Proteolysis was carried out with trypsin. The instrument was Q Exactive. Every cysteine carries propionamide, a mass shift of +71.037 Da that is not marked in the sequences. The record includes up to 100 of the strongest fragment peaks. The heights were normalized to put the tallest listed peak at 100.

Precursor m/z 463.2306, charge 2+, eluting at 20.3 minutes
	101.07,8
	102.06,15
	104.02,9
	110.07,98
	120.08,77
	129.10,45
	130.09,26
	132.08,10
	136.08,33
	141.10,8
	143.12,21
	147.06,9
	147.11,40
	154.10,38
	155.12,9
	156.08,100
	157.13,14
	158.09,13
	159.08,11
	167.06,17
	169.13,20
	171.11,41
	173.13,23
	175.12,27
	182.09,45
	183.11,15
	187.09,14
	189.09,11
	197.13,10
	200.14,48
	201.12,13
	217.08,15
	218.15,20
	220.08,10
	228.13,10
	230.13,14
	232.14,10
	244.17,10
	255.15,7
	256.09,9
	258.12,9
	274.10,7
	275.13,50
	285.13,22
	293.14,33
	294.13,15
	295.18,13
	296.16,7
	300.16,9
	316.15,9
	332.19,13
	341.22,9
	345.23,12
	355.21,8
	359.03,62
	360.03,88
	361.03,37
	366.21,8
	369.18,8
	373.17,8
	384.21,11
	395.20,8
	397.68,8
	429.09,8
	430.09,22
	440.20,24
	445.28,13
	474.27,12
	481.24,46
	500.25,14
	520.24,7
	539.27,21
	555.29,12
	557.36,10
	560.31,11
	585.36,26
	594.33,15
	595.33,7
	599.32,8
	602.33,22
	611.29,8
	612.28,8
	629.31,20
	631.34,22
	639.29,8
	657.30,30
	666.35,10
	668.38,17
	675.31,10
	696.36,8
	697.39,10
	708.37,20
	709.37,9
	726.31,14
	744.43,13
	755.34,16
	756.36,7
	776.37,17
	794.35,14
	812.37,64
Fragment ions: {"156.08": "y1", "293.14": "y2", "440.20": "y3", "539.27": "y4", "755.34": "y6", "812.37": "y7", "171.11": "b2", "275.13": "y2-H2O", "794.35": "y7-H2O", "397.68": "y7-H2O(2+)", "369.18": "b4-H2O", "143.12": "a2", "256.09": "int(GSE-H2O)", "274.10": "int(GSE)", "316.15": "int(SEV)", "373.17": "int(GSEV)", "384.21": "int(VFH)", "102.06": "immonium E", "110.07": "immonium H", "120.08": "immonium F"}
Peptide: IGSEVFHH
Conf.: 99%
Mods: none | Precursor mass error: +1.4 ppm | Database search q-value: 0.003 | Observed mass: 924.447 Da | Specificity: one end was not made by the enzyme | Residues whose order the peaks leave open: S3-E4